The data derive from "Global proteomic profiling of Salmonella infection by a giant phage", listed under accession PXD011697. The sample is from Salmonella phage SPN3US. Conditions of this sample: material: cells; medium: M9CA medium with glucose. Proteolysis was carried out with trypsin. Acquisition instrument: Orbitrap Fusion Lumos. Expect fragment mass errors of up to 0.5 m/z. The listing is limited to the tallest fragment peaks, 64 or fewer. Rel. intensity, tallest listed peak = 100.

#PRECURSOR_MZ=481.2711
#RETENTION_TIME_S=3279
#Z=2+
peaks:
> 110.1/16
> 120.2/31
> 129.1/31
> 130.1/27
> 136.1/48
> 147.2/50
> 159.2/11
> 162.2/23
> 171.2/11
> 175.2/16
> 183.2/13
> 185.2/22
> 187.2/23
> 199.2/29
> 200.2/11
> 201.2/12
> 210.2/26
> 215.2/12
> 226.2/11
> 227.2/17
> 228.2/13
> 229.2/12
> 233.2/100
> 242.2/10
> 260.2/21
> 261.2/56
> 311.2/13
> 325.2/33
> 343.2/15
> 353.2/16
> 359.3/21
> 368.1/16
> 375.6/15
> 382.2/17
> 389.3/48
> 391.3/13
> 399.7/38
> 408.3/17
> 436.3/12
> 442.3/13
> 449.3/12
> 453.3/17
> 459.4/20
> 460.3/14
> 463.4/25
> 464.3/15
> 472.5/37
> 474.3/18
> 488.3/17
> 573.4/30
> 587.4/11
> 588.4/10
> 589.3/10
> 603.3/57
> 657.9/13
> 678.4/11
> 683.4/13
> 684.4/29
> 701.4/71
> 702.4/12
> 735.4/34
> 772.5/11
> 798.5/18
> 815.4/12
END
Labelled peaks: 147.2 is y1 +K; 260.2 is y2 +I; 359.3 is y3 +V; 474.3 is y4 +D; 573.4 is y5 +V; 701.4 is y6 +Q; 772.5 is y7 +A; 261.2 is b2 +(+26)-YA; 389.3 is b3 +Q; 488.3 is b4 +V; 603.3 is b5 +D; 815.4 is b7 +VI; 129.1 is y1-H2O; 242.2 is y2-H2O; 683.4 is y6-H2O; 684.4 is b6-H2O; 162.2 is a1; 233.2 is a2; 472.5 is precursor-H2O++; 136.1 is immonium Y
Best hit: (+26)-YAQVDVIK
Posterior probability: 0.90
Calculated mass: 960.5280 Da
Explained intensity: 48%
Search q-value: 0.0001
Residues the ladder does not order: none